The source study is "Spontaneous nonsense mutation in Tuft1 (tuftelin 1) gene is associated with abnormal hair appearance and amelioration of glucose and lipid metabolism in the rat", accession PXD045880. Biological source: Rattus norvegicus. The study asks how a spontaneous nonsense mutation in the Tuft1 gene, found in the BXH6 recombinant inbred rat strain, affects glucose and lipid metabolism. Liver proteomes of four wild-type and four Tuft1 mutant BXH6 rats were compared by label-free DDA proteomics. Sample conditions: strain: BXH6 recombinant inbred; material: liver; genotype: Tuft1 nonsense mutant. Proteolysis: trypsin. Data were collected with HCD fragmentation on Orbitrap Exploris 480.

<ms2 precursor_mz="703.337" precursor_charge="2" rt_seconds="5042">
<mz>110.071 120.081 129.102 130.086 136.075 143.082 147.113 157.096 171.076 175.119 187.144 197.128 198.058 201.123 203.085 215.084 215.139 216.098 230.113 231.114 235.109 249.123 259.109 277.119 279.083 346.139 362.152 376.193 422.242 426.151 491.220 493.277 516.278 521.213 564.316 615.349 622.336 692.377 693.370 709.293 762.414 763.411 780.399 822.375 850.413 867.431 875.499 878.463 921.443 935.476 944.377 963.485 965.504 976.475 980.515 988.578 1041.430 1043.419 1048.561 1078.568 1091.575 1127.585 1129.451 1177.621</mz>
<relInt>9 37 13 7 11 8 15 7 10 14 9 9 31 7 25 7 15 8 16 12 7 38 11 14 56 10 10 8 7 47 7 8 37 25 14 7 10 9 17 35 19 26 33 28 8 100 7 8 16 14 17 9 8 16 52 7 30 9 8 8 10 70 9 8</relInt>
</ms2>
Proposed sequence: MM[Oxidation]FLSSATAFQR - weak or M[Oxidation]MFLSSATAFQR - weak
Protein: Microsomal glutathione S-transferase 1 (Mgst1, P08011)
Position in protein: 27-38
Peak labels (best match): 120.08 is imm(F) | 175.12 is y1 | 215.08 is b2-CH4SO | 279.08 is b2 | 362.15 is b3-CH4SO | 426.15 is b3 | 622.34 is y5 | 693.37 is y6 | 780.40 is y7 | 867.43 is y8 | 963.49 is y9-NH3 | 980.52 is y9 | 1127.59 is y10
Likely co-fragmented peptide: LTVDTIFVPNTGK (2+, m/z 702.89): 147.11 is y1 | 215.14 is b2 | 516.28 is y5 | 615.35 is y6 | 762.41 is y7 | 875.50 is y8 | 1091.58 is y10